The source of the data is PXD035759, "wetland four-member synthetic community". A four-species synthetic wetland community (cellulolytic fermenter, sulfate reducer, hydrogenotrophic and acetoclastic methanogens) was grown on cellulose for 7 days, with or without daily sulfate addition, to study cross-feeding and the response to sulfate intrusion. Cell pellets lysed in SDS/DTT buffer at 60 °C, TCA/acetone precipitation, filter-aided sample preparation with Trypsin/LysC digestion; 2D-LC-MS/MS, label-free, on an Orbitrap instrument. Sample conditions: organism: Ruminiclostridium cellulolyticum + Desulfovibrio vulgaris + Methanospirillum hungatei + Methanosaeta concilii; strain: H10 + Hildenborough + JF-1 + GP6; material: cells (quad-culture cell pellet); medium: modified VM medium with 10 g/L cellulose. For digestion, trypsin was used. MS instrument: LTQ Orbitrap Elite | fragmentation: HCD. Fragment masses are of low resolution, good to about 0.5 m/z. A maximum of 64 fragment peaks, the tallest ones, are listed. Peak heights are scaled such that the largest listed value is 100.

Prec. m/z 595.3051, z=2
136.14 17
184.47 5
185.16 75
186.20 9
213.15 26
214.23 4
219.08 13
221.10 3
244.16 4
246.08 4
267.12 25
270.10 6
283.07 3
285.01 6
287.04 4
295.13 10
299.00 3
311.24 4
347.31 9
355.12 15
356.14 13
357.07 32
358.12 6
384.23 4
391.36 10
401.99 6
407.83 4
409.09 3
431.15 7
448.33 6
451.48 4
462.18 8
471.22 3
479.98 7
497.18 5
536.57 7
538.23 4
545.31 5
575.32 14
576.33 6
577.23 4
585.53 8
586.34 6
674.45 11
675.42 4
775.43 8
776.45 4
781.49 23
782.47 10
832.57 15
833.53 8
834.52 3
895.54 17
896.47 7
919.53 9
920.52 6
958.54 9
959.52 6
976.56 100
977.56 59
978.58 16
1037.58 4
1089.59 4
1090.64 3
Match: YMNPVNINPK (prob. 0.99)
Modified residues: none
Molecular formula: C53H84N14O15S
Calculated mass: 1188.5961 Da
Mass error: -0.4 ppm
Matched intensity: 20%
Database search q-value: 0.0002
From protein: Ig-like, group 2 (Ccel_3406, B8I1Q9)
Species: Ruminiclostridium cellulolyticum
Stretches of unproven order: Y1-M2, P4-V5, P9-K10
Ion assignments: 267.12 -> a2, 781.49 -> y7, 895.54 -> y8, 832.57 -> b7, 391.36 -> y7²⁺, 295.13 -> b2, 782.47 -> y7+i, 585.53 -> y5, 833.53 -> b7+i, 896.47 -> y8+i, 448.33 -> y8²⁺, 244.16 -> y2, 409.09 -> b3, 471.22 -> y4